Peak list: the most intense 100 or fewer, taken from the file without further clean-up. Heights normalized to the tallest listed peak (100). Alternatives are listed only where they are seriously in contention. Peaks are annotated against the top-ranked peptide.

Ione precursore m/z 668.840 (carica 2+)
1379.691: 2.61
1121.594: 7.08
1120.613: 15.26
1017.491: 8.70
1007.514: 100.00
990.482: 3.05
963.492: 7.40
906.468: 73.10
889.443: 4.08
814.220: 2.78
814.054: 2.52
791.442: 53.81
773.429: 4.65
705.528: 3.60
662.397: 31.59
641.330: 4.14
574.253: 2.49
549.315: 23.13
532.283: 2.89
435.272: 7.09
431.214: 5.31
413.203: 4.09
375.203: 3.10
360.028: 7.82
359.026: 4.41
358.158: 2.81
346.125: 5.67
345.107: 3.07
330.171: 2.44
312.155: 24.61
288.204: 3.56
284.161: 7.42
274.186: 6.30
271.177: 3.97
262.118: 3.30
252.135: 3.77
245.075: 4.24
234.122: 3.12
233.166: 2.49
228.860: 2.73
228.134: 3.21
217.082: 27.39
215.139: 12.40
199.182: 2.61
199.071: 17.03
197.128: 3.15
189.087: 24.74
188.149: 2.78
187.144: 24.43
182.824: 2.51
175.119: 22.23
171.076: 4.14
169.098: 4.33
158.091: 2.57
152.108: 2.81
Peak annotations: y1 +R = 175.12, y2 +L = 288.20, y3 +F = 435.27, y4 +N = 549.32, y5 +I = 662.40, y6 +E = 791.44, y7 +D = 906.47, y8 +T = 1007.51, b2 +DT = 217.08, b4 +LT = 431.21, y1-NH3 = 158.09, y2-NH3 = 271.18, y4-NH3 = 532.28, y6-H2O = 773.43, y7-NH3 = 889.44, y8-NH3 = 990.48, b2-H2O = 199.07, b3-H2O = 312.16, b4-H2O = 413.20, a2 = 189.09, internal TL-CO = 187.14, internal TL-H2O = 197.13, internal TL = 215.14, internal IN = 228.13, internal NF-CO = 234.12, internal DE = 245.08, internal NF = 262.12, internal TDE = 346.13, internal DEI = 358.16, internal INF = 375.20, internal TL-CO M+1 = 188.15
Suggested sequence: DTLTDEINFLR (0.99)
Elemental formula: C58H93N15O21
Calculated mass: 1335.6670 Da
Matched intensity: 82%
Backbone bonds with an ion: 9 of 10
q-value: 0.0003
Peptide ends: one end was not made by the enzyme

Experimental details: Species of origin: Homo sapiens. The sample: material: cells; extract: streptavidin pull-down of biotinylated proteins. Digestion was done with trypsin. Spectra were acquired on Q Exactive HF. Processing: isotope clusters collapsed and converted to charge 1; other peaks left as measured.